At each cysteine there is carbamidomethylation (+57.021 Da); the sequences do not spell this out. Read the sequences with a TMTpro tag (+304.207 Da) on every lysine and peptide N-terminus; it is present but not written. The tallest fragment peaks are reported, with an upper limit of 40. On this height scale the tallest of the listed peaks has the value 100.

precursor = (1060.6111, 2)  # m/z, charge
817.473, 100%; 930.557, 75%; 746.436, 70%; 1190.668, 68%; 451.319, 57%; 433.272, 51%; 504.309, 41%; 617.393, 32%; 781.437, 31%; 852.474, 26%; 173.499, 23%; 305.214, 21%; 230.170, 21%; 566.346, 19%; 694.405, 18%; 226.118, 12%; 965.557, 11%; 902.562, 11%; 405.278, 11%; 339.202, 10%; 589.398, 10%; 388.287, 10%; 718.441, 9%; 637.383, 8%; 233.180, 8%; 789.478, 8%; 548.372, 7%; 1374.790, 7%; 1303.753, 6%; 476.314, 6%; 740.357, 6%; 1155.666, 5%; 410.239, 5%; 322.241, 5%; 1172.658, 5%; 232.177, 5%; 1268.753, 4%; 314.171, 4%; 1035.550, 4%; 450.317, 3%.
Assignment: QALEALPQLASGADK
Estimated confidence: firm
Elemental formula: C81[13C]14H160N20[15N]4O29; Calculated monoisotopic mass: 2119.2134 Da; Mass error: -2.7 ppm; Explained intensity: 89%; Protein: Exocyst complex component 2 (Exoc2, O54921); Stretches of unproven order: P7-Q8
Explained peaks:
m/z 226.118: int PQ
m/z 305.214: tag ion
m/z 314.171: int ALE
m/z 339.202: int LPQ
m/z 405.278: a(1)
m/z 410.239: int ALPQ
m/z 433.272: b(1)
m/z 451.319: y(1)
m/z 476.314: a(2)
m/z 504.309: b(2)
m/z 566.346: y(2)
m/z 589.398: a(3)
m/z 617.393: b(3)
m/z 637.383: y(3)
m/z 694.405: y(4)
m/z 718.441: a(4)
m/z 746.436: b(4)
m/z 781.437: y(5)
m/z 789.478: a(5)
m/z 817.473: b(5)
m/z 852.474: y(6)
m/z 902.562: a(6)
m/z 930.557: b(6)
m/z 965.557: y(7)
m/z 1155.666: b(8)
m/z 1172.658: y(9)-H2O
m/z 1190.668: y(9)
m/z 1268.753: b(9)
m/z 1303.753: y(10)
m/z 1374.790: y(11)

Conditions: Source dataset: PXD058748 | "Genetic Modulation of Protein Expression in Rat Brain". This sample is of Rattus norvegicus origin. The sample: material: whole brain. Digestion protease: trypsin. For these measurements the instrument was Orbitrap Fusion and fragmentation was done by HCD.